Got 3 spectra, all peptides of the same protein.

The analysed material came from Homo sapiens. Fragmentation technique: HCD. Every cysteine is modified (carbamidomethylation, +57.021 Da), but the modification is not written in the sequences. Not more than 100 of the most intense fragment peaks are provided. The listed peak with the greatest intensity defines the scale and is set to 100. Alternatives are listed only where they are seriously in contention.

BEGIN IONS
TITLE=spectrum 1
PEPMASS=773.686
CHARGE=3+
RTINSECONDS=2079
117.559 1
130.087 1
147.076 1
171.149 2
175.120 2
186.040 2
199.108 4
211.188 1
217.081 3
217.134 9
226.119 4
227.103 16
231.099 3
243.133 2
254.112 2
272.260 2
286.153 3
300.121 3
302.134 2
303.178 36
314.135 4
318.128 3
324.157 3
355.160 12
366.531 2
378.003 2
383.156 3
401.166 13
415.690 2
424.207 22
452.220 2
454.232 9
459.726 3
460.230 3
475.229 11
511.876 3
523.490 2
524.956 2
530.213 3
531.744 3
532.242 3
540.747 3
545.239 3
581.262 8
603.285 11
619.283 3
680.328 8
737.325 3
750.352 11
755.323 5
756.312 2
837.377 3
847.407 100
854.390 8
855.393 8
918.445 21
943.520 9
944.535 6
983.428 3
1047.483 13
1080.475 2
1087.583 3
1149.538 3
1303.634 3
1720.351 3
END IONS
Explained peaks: 175.12 [y1 +R] | 303.18 [y2 +Q] | 475.23 [y4 +GD] | 603.29 [y5 +Q] | 750.35 [y6 +F] | 847.41 [y7 +P] | 424.21 [y7++] | 918.45 [y8 +A] | 459.73 [y8++] | 1047.48 [y9 +E] | 401.17 [b4] | 755.32 [b7 +PQE] | 854.39 [b8 +V] | 286.15 [y2-NH3] | 415.69 [y7-NH3++] | 254.11 [b3-H2O] | 383.16 [b4-H2O] | 147.08 [a2] | 199.11 [int PE-CO] | 217.08 [int TD] | 226.12 [int PQ] | 227.10 [int PE] | 231.10 [int TE] | 300.12 [int TDT-H2O] | 302.13 [int TEA] | 314.14 [int SPE] | 318.13 [int TDT] | 324.16 [int PEP] | 355.16 [int EPQ] | 454.23 [int PQEV] | 545.24 [int PFQGD] | 680.33 [int PEPQEV] | 460.23 [y8++ M+1] | 855.39 [b8 M+1]
Match: SSPEPQEVTDTTEAPFQGDQR
Probability correct: 99%
Other possibilities: -

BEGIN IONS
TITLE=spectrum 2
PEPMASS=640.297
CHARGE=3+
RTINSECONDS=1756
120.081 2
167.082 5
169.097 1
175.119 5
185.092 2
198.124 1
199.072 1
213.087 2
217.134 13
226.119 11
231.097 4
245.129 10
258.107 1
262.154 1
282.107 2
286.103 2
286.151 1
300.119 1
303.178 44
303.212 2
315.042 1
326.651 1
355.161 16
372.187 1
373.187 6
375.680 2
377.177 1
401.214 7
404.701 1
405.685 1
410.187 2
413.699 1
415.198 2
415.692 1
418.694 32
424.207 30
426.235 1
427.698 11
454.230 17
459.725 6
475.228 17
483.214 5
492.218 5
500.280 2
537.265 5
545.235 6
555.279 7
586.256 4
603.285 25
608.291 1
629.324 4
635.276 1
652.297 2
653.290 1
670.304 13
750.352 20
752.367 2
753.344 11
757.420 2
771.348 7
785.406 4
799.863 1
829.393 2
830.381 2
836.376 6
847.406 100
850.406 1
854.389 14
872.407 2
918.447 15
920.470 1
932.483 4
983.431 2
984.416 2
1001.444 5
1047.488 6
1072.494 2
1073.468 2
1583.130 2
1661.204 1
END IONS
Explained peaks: 175.12 [y1 +R] | 303.18 [y2 +Q] | 475.23 [y4 +GD] | 603.29 [y5 +Q] | 750.35 [y6 +F] | 375.68 [y6++] | 847.41 [y7 +P] | 424.21 [y7++] | 918.45 [y8 +A] | 459.73 [y8++] | 1047.49 [y9 +E] | 226.12 [b2 +PQ] | 355.16 [b3 +E] | 454.23 [b4 +V] | 555.28 [b5 +T] | 670.30 [b6 +D] | 771.35 [b7 +T] | 872.41 [b8 +T] | 1001.44 [b9 +E] | 286.15 [y2-NH3] | 586.26 [y5-NH3] | 829.39 [y7-H2O] | 830.38 [y7-NH3] | 415.20 [y7-H2O++] | 415.69 [y7-NH3++] | 537.27 [b5-H2O] | 652.30 [b6-H2O] | 753.34 [b7-H2O] | 854.39 [b8-H2O] | 983.43 [b9-H2O] | 984.42 [b9-NH3] | 198.12 [a2] | 426.24 [a4] | 169.10 [int AP] | 213.09 [int TE-H2O] | 217.13 [int PF-CO] | 231.10 [int TE] | 245.13 [int PF] | 258.11 [int QE] | 373.19 [int PFQ] | 545.24 [int PFQGD] | 120.08 [F immonium]
Match: PQEVTDTTEAPFQGDQR
Probability correct: 99%
Other possibilities: -

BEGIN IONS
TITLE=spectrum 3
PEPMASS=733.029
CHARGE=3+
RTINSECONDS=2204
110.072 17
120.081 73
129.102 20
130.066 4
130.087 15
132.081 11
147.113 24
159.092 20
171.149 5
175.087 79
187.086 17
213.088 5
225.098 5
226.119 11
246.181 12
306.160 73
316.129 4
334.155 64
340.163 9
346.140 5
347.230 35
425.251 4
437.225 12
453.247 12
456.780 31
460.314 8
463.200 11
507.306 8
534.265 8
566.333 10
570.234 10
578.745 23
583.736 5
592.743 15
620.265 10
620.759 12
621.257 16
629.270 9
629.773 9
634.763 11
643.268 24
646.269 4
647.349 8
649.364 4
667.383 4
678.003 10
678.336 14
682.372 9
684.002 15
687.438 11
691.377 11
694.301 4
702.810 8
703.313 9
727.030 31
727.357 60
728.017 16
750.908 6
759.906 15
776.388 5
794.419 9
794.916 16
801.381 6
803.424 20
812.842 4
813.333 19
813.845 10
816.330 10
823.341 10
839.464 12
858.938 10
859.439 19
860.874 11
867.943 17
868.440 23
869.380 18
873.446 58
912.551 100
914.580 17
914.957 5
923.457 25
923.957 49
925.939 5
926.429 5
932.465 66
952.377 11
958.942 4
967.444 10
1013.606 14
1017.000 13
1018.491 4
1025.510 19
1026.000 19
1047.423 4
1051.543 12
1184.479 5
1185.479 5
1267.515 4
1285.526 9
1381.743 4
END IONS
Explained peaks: 147.11 [y1 +K] | 246.18 [y2 +V] | 347.23 [y3 +T] | 460.31 [y4 +I] | 687.44 [y6 +NL] | 912.55 [y8 +PQ] | 456.78 [y8++] | 1013.61 [y9 +T] | 507.31 [y9++] | 1381.74 [y13] | 691.38 [y13++] | 759.91 [y14++ +H] | 803.42 [y15++ +S] | 867.94 [y16++ +E] | 932.47 [y17++ +E] | 1025.51 [y18++ +W] | 684.00 [y18+++] | 334.16 [b2 +FW] | 463.20 [b3 +E] | 816.33 [b6 +ESH] | 1047.42 [b9 +GSS] | 1184.48 [b10 +H] | 592.74 [b10++] | 1285.53 [b11 +T] | 643.27 [b11++] | 812.84 [b14++ +PQN] | 869.38 [b15++ +L] | 925.94 [b16++ +I] | 1026.00 [b18++ +TV] | 129.10 [y1-H2O] | 130.09 [y1-NH3] | 682.37 [y13-H2O++] | 750.91 [y14-H2O++] | 794.42 [y15-H2O++] | 794.92 [y15-NH3++] | 858.94 [y16-H2O++] | 859.44 [y16-NH3++] | 923.46 [y17-H2O++] | 923.96 [y17-NH3++] | 1017.00 [y18-NH3++] | 583.74 [b10-H2O++] | 1267.52 [b11-H2O] | 860.87 [b15-NH3++] | 967.44 [b17-H2O++] | 306.16 [a2] | 727.03 [p-H2O+++] | 727.36 [p-NH3+++] | 225.10 [int SH] | 226.12 [int PQ] | 316.13 [int WE] | 340.16 [int PQN] | 453.25 [int PQNL] | 566.33 [int PQNLI] | 667.38 [int PQNLIT] | 110.07 [H immonium] | 120.08 [F immonium] | 159.09 [W immonium] | 868.44 [y16++ M+1] | 1185.48 [b10 M+1]
Match: FWEESHGSSHTPQNLITVK
Probability correct: 99%
Other possibilities: -

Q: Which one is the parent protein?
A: Interferon regulatory factor 9 (IRF9, Q00978).

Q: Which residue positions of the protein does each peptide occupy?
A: SSPEPQEVTDTTEAPFQGDQR (186-206), PQEVTDTTEAPFQGDQR (190-206), FWEESHGSSHTPQNLITVK (351-369).

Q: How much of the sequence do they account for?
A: The sequence coverage is 40 of 393 residues, equal to 10%.